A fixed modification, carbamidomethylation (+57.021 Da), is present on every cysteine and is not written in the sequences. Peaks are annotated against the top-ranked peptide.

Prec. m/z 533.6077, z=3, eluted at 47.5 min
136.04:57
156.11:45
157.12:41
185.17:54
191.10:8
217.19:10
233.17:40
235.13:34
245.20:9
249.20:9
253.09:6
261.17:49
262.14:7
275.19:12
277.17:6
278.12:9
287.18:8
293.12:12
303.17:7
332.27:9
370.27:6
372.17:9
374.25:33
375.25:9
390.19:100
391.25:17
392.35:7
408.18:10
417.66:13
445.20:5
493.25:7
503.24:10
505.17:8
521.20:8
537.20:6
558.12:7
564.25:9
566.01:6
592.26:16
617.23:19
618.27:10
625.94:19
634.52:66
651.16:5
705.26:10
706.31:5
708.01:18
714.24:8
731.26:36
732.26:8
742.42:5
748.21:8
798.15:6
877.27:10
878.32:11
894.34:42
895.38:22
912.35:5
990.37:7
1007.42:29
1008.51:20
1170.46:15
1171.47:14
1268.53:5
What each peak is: 156.11 (y1 +H); 293.12 (y2 +H); 390.19 (y3 +P); 503.24 (y4 +L); 617.23 (y5 +N); 731.26 (y6 +N); 894.34 (y7 +Y); 1007.42 (y8 +L); 1170.46 (y9 +Y); 634.52 (y10^2 +P); 708.01 (y11^2 +F); 185.17 (b2 +IA); 332.27 (b3 +F); 592.26 (b5 +PY); 705.26 (b6 +L); 372.17 (y3-H2O); 714.24 (y6-NH3); 990.37 (y8-NH3); 564.25 (a5); 136.04 (imm(Y)); 391.25 (y3 isotope); 618.27 (y5 isotope); 706.31 (b6 isotope); 732.26 (y6 isotope); 895.38 (y7 isotope); 1008.51 (y8 isotope); 1171.47 (y9 isotope)
Putative peptide: IAFPYLYNNLPHH
Posterior probability: 99%
Formula: C78H107N19O18
Intensity explained: 59%
Backbone bonds with an ion: 11 of 12
Source protein: Pre-mRNA-processing-splicing factor 8 (PRPF8, Q6P2Q9)
Position in protein: 314-326
Protein's organism: Homo sapiens
Precursor neutral mass: 1597.801 Da
Order not fixed by the main ion series: I1-A2

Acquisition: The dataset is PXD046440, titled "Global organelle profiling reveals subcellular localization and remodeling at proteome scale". The study covers Homo sapiens and Human coronavirus OC43. Recorded for this sample: strain: HEK293; material: cells. Proteolytic enzyme: trypsin. The measurements used Orbitrap Fusion Lumos as the mass spectrometer and HCD for fragmentation. Fragment tolerance: 0.5 m/z.